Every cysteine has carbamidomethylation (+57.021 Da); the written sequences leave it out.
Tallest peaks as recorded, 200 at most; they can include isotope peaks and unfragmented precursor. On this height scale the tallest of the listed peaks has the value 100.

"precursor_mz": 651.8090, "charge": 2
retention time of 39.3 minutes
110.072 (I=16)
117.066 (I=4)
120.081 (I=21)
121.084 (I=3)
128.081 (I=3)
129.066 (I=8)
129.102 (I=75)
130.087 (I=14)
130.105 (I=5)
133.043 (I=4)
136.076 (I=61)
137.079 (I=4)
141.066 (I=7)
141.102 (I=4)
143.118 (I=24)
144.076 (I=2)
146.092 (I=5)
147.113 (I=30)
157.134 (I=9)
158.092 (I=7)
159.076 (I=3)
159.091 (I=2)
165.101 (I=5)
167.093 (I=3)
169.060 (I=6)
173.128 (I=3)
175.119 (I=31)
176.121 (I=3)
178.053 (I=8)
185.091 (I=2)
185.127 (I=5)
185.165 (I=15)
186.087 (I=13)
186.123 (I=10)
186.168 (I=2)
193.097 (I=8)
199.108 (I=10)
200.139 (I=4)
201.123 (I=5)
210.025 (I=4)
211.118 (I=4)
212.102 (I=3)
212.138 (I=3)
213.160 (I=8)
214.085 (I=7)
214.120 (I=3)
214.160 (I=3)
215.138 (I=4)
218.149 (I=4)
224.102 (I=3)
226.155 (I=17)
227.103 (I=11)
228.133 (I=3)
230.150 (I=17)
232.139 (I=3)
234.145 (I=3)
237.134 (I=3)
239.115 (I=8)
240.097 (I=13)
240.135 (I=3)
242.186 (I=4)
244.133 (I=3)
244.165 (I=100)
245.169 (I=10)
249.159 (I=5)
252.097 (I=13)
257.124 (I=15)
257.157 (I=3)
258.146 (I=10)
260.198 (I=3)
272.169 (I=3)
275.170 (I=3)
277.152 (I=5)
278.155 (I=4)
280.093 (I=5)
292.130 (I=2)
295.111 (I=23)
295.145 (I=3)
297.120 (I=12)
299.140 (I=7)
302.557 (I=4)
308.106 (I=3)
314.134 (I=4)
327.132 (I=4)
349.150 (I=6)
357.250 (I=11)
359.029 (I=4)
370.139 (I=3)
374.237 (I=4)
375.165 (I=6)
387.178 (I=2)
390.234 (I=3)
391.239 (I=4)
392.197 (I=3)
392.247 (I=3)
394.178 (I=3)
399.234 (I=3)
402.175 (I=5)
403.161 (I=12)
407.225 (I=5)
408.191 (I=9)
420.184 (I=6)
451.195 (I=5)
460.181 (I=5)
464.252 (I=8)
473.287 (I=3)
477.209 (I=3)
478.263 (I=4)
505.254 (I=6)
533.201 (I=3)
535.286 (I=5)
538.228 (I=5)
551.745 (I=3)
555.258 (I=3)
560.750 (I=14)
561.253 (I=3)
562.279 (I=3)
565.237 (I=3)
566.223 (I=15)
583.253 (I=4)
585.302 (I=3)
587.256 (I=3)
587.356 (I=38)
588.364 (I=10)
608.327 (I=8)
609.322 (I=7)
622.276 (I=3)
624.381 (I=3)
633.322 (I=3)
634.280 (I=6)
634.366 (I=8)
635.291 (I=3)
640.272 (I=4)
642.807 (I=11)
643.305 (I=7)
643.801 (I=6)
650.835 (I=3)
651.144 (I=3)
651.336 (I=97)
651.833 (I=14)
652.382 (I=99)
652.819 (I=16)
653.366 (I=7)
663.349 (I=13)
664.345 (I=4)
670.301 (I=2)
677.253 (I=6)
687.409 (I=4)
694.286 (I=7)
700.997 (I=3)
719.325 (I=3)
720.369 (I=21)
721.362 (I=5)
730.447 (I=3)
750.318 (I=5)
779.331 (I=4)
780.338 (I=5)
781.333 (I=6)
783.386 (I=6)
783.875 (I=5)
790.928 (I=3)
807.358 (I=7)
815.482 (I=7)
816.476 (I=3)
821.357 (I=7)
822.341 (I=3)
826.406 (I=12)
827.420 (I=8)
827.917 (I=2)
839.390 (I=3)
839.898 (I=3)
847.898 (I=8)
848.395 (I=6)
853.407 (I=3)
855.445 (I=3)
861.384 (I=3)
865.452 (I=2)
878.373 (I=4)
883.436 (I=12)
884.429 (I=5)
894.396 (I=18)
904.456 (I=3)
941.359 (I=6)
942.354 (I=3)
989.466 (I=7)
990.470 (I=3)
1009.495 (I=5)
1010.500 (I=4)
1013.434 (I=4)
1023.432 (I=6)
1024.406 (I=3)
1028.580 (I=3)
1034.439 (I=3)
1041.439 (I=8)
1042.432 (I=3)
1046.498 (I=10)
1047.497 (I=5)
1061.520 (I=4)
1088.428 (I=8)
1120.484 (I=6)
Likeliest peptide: no confident match
Measured neutral mass: 1301.603 Da

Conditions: In terms of species, the sample is from Tenebrio molitor. Sample conditions: material: ovary; time: 1 days post-eclosion. The peptides result from digestion with trypsin. Fragmentation was carried out by HCD, with Q Exactive HF as the instrument.